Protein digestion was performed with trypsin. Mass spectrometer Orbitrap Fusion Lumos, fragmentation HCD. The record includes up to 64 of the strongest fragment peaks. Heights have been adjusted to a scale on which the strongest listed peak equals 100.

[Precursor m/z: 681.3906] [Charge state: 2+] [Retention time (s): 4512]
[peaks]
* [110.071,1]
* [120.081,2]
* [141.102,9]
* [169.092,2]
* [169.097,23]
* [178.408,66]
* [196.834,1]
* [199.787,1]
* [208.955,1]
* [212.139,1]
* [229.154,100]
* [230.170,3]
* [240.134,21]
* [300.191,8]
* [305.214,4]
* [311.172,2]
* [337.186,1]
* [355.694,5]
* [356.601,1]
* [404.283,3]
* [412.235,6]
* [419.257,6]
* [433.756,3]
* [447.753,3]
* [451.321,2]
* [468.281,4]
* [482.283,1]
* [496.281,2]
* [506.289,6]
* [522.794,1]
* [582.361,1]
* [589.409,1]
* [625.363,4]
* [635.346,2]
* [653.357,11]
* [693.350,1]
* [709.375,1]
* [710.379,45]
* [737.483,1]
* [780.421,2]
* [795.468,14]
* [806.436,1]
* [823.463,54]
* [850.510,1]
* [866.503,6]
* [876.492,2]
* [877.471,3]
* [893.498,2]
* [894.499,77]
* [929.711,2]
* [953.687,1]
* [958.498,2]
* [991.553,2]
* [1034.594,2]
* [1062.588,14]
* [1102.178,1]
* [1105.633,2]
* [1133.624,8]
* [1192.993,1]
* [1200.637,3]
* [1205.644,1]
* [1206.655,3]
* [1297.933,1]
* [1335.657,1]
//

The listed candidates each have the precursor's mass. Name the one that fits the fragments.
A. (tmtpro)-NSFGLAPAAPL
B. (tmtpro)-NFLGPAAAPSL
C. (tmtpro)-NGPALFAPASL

Option A: (tmtpro)-NSFGLAPAAPL. The counts of b and y ions that match are 12 for A, 1 for B and 1 for C.

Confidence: 0.99
Fragment ions:
120.081	Imm-F
141.102	internal AP-28
169.097	internal AP
229.154	y2
240.134	internal APA
300.191	y3
305.214	tag ion
311.172	internal APAA
337.186	internal PAAP
419.257	b1
468.281	y5
506.289	b2
625.363	a3
635.346	b3-18
653.357	b3
693.350	b4-17
710.379	b4
795.468	a5
806.436	b5-17
823.463	b5
866.503	a6
876.492	b6-18
877.471	b6-17
894.499	b6
991.553	b7
1034.594	a8
1062.588	b8
1105.633	a9
1133.624	b9